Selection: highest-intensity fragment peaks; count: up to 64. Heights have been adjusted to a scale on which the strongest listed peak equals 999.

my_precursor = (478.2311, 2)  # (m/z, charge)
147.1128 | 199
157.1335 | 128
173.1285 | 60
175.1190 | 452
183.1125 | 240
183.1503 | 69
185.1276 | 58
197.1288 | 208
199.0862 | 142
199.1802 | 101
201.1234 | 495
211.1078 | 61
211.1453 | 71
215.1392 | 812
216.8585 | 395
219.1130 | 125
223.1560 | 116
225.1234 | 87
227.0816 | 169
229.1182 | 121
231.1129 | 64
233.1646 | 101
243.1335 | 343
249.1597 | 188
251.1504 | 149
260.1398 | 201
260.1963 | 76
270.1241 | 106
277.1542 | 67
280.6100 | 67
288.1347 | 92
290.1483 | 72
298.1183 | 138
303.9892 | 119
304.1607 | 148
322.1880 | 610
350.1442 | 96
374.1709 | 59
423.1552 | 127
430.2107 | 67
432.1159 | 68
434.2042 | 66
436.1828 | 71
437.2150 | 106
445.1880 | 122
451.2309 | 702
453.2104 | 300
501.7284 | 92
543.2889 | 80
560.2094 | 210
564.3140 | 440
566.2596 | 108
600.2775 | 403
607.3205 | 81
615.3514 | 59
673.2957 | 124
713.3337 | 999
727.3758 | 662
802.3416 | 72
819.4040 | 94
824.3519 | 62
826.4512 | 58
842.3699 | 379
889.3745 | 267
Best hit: IEFEDFR
Confidence: very high
Monoisotopic mass: 954.4447 Da | Matched intensity: 31% | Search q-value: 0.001 | Organism: Bos taurus | Observed mass: 954.448 Da
What each peak is: 713.3337 (y5), 215.1392 (a2), 322.1880 (y2), 175.1190 (y1), 842.3699 (y6), 243.1335 (b2), 566.2596 (y4), 437.2150 (y3), 225.1234 (b2-H2O), 824.3519 (y6-H2O)

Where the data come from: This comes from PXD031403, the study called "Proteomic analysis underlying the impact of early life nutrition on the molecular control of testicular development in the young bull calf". Species sampled: Bos taurus. Conditions of this sample: material: testes parenchyma. Protease for the digest: trypsin. Instrument: Q Exactive (fragmentation by HCD).